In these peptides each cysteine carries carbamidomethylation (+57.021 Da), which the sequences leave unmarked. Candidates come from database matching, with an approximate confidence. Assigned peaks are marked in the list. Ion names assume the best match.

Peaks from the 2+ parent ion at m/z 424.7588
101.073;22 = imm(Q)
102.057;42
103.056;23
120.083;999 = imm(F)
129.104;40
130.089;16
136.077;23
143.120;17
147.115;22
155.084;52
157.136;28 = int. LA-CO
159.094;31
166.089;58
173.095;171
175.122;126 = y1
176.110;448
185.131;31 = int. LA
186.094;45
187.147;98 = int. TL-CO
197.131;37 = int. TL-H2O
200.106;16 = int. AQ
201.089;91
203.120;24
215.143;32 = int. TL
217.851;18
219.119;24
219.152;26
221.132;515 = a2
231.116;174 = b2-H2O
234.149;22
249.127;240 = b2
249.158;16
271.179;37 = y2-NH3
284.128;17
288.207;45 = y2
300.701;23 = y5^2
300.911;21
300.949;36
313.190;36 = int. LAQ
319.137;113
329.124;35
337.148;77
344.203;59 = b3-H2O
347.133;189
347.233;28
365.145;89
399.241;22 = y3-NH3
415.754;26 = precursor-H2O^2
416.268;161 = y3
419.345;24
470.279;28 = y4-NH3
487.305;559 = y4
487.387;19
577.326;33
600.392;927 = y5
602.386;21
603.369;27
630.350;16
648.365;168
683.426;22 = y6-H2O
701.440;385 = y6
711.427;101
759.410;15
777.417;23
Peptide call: FTLAQLR [99%]
Modified residues: none | Elemental formula: C39H65N11O10 | Theoretical neutral mass: 847.4916 Da | Explained intensity: 67% | Backbone bonds with an ion: 6 of 6 | Neutral mass: 847.503 Da

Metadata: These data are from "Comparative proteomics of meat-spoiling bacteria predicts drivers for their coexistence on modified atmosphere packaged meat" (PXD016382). The protease here was trypsin. Data were collected with HCD fragmentation on Q Exactive HF-X.